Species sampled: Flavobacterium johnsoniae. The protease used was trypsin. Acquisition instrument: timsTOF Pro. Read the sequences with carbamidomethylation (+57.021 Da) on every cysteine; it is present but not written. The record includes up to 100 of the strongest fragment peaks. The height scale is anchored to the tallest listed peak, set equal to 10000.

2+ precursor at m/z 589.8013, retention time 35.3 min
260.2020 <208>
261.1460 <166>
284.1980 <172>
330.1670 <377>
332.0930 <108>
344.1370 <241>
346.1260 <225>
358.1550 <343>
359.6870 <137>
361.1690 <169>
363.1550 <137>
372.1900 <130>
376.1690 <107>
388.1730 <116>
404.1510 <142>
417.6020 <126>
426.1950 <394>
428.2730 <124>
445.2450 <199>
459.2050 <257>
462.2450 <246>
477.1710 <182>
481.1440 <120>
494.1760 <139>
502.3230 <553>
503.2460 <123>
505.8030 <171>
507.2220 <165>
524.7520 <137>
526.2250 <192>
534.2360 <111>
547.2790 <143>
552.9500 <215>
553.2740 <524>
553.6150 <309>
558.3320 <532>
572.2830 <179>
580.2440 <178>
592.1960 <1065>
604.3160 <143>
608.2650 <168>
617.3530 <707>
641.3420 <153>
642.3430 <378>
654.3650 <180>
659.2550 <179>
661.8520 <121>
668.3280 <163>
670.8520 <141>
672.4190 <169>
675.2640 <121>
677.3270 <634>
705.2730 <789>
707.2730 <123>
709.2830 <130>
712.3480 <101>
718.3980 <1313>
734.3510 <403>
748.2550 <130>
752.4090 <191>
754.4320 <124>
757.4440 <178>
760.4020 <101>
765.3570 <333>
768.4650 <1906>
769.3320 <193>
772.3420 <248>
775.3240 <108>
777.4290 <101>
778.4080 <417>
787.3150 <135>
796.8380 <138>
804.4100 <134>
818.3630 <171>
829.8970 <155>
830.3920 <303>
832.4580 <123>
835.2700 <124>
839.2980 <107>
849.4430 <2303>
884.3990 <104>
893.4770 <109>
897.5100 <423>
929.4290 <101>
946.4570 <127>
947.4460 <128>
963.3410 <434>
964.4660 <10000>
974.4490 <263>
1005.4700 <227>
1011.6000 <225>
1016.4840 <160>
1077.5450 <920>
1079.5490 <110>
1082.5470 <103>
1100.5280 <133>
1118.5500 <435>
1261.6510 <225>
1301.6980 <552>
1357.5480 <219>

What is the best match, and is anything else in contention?
TIDMTDEIIK
ID confidence: 0.99

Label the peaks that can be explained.
260.2020 [y2] | 502.3230 [y4] | 617.3530 [y5] | 718.3980 [y6] | 849.4430 [y7] | 964.4660 [y8] | 1077.5450 [y9] | 330.1670 [b3] | 946.4570 [y8-H2O] | 947.4460 [y8-NH3] | 346.1260 [internal TDE]

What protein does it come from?
Major facilitator superfamily MFS_1 (Fjoh_3842, A5FD67), residues 411 to 420.

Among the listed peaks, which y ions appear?
y2, y4, y5, y6, y7, y8 and y9.

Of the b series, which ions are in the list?
b3.